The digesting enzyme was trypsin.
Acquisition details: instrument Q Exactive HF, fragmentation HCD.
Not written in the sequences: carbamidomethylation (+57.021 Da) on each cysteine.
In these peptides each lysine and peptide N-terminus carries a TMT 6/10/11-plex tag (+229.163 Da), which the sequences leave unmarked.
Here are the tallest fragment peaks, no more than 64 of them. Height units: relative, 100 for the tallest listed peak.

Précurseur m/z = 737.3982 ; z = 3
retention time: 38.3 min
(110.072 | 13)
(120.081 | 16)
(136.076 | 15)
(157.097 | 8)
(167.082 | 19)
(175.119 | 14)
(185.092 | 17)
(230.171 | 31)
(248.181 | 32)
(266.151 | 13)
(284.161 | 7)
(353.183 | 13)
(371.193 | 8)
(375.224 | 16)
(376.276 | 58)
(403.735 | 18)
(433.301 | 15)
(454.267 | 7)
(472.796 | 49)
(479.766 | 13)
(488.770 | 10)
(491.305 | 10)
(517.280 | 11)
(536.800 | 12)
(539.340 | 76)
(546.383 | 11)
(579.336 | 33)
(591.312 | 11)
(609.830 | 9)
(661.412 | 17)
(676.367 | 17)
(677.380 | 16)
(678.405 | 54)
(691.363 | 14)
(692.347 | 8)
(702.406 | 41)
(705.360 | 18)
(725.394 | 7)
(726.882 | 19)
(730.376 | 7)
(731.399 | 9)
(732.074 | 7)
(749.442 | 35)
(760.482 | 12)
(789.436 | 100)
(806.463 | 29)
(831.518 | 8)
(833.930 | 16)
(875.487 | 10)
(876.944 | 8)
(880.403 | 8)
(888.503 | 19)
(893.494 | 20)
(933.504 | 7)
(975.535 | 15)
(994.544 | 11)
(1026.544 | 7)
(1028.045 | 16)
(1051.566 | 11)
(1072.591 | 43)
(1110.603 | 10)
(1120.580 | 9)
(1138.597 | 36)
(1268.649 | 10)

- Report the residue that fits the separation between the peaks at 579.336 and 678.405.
  Observed 99.069, residue mass 99.068, matched to valine (V).

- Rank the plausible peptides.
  {"SYVVAGSTGSPSVSYYK": "99%"}

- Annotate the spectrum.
  376.276,y1
539.340,y2
702.406,y3
789.436,y4
888.503,y5
975.535,y6
1072.591,y7
536.800,y7²⁺
579.336,b3
678.405,b4
749.442,b5
806.463,b6
893.494,b7
994.544,b8
1051.566,b9
1138.597,b10
875.487,b7-H2O
1120.580,b10-H2O
1110.603,a10
731.399,parent-H2O³⁺
157.097,internal SP-CO
167.082,internal SP-H2O
185.092,internal SP
266.151,internal PSV-H2O
284.161,internal PSV
371.193,internal SPSV
136.076,immonium Y
230.171,whole tag

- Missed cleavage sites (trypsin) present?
  No site was missed.

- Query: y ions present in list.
  y1, y2, y3, y4, y5, y6 and y7.

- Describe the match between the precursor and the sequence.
  The error is +2.5 ppm, given a calculated m/z of 737.3964.

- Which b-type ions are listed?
  b3, b4, b5, b6, b7, b8, b9 and b10.